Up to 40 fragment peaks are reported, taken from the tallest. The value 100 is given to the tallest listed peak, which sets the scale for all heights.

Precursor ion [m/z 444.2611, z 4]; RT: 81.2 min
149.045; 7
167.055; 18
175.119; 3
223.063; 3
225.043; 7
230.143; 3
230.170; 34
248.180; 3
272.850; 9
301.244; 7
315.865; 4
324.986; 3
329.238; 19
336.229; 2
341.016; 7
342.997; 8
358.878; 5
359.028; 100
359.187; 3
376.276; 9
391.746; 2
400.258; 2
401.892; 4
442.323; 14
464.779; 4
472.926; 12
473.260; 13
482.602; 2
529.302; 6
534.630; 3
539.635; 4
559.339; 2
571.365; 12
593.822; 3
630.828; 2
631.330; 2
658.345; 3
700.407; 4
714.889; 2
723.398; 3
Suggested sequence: (tmt)-VLEEEEQRRK(tmt)
Reliability: firm
PTMs: a TMT 6/10/11-plex tag on the N-terminus and a TMT 6/10/11-plex tag on K10; Molecular formula: C70[13C]8H134N20[15N]2O24; Monoisotopic mass: 1773.0150 Da; Backbone bonds with an ion: 7 of 9; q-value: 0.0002; Stretches of unproven order: Q7-R9
Fragment matches: 230.170 (cleaved tag); 272.850 (y4+++); 301.244 (a1+); 315.865 (y5+++); 329.238 (b1+); 336.229 (y3-NH3++); 358.878 (y6+++); 376.276 (y1+); 400.258 (y4-NH3++); 401.892 (y7+++); 442.323 (b2+); 464.779 (y5-NH3++); 482.602 (y9+++); 529.302 (y6-NH3++); 571.365 (b3+); 593.822 (y7-NH3++); 658.345 (y8-NH3++); 700.407 (b4+); 714.889 (y9-NH3++); 723.398 (y9++)

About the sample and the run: Taxonomy: Homo sapiens. The sample: material: lung tissue; clinical group: never-smoker lung adenocarcinoma without EGFR or ALK alteration; extract: tryptic peptides, high-pH reversed-phase fraction, global proteome; fraction: 4. Digestion was done with trypsin. The peptide ions were fragmented by HCD; the mass spectrometer was Q Exactive.